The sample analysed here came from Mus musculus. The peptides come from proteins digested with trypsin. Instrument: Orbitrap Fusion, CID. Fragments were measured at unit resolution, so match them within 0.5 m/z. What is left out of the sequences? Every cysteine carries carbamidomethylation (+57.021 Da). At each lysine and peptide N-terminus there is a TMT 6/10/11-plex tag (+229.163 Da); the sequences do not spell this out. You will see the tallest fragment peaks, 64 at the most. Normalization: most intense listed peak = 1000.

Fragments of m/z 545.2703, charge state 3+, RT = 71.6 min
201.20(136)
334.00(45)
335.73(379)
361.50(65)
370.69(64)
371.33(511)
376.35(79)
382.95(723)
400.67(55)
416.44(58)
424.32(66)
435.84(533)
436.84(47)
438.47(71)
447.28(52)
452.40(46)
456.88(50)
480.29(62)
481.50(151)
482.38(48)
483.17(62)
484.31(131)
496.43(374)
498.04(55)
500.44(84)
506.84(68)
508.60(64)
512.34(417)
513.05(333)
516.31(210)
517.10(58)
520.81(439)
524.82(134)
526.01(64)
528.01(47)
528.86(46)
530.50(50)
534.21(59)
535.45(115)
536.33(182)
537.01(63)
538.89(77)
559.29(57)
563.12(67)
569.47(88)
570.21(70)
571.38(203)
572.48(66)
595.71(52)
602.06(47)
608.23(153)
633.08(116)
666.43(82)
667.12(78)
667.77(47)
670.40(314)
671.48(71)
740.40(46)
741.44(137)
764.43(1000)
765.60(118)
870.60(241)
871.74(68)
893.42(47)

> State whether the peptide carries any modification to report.
Yes. Modification entry: phosphorylation on S11.

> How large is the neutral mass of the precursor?
1632.789 Da = 3 × (m/z − 1.00728).

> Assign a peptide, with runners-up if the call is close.
QAAAVAEPMPS(ph)PR (0.99)

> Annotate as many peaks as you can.
  536.33 y4
  764.43 y6
  382.95 y6²⁺
  893.42 y7
  447.28 y7²⁺
  500.44 b3
  571.38 b4
  670.40 b5
  741.44 b6
  371.33 b6²⁺
  870.60 b7
  435.84 b7²⁺
  484.31 b8²⁺
  569.47 y5-H3PO4
  666.43 y6-H3PO4
  633.08 b11-H3PO4²⁺
  512.34 precursor-H3PO4³⁺
  572.48 b4 isotope
  671.48 b5 isotope
  765.60 y6 isotope
  871.74 b7 isotope